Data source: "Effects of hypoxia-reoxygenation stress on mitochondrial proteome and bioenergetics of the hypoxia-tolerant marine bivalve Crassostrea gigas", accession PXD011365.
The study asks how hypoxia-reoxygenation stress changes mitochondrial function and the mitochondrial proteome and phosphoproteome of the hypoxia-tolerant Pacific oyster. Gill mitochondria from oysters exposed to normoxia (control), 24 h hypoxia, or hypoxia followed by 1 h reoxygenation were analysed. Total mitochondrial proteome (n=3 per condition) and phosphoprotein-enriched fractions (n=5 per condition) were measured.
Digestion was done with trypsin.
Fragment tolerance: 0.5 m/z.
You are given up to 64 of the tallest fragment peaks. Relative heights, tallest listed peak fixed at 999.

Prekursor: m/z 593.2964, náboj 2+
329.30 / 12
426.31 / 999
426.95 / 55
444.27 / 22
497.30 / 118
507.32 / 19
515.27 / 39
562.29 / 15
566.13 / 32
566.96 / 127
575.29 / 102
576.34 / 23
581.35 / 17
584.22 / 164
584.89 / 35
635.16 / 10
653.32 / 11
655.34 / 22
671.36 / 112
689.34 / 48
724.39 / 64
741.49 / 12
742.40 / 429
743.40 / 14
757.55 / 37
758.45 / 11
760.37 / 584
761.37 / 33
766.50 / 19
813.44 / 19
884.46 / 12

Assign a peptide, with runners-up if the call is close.
TAEAAASSAPPGR (99%)

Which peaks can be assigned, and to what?
y4: 426.31
b9: 760.37
y8: 742.40
y5: 497.30
y7: 671.36
y8-H2O: 724.39
b8: 689.34
b6: 515.27
b9 M+1: 761.37
b5: 444.27
y8 M+1: 743.40